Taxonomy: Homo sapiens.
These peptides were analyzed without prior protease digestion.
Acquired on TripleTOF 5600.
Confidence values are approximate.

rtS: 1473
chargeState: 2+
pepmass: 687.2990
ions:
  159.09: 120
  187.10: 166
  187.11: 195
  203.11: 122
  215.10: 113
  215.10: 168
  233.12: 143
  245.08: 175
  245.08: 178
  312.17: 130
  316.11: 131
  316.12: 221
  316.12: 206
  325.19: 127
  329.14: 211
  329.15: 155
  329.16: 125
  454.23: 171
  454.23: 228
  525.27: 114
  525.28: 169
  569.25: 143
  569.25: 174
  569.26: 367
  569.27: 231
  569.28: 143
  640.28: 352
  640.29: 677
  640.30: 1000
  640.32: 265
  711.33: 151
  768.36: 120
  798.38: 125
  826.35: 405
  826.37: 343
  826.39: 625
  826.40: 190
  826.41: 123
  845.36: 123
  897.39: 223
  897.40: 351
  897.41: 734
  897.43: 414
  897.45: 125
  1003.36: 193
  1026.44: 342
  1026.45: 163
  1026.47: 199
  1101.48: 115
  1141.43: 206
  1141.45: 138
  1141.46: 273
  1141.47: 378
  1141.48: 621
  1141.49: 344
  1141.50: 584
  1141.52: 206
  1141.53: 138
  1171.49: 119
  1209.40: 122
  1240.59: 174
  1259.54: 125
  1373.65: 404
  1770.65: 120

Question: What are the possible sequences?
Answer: DPVQEAWAEDVD
Confidence: confident

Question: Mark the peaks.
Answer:
Imm-W: 159.09
y2-H2O: 215.10
y2: 233.12
int AED: 316.11
int PVQ: 325.19
int QEA: 329.14
int AWA: 329.16
int PVQE: 454.23
int PVQEA: 525.27
b5: 569.26
b6: 640.29
a7: 798.38
b7: 826.37
b8: 897.41
b9: 1026.45
b10: 1141.48

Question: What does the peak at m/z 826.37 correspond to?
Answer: The signal at m/z 826.37 is annotated b7: the first 7 residues (DPVQEAW), charge 1+.

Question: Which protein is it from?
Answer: Pyruvate kinase PKM (PKM, P14618), residues 476 to 487.